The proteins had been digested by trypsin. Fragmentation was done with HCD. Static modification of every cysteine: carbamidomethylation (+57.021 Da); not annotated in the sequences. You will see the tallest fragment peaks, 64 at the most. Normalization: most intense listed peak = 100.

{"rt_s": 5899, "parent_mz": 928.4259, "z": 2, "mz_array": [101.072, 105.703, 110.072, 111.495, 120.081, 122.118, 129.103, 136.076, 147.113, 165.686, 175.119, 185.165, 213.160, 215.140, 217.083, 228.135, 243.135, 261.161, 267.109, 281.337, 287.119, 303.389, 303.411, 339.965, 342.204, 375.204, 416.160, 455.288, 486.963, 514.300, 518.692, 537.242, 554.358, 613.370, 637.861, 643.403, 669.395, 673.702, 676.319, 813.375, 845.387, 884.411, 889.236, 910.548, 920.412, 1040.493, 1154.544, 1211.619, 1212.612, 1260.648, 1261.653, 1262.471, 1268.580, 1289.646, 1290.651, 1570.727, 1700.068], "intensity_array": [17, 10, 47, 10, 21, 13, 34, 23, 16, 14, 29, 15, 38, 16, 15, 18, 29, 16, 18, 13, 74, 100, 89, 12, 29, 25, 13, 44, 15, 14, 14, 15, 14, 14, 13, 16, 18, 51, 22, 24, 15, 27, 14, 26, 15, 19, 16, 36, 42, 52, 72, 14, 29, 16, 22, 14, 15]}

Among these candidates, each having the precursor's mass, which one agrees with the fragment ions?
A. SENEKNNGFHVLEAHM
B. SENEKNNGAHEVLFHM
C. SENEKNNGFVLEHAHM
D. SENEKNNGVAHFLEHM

Option D.

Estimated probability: 0.99
Peak labels:
287.119 → y2+
416.160 → y3+
676.319 → y5+
813.375 → y6+
884.411 → y7+
1040.493 → y9+
1154.544 → y10+
1268.580 → y11+
217.083 → b2+
845.387 → b15-NH3++
228.135 → GVA internal
110.072 → H immonium
120.081 → F immonium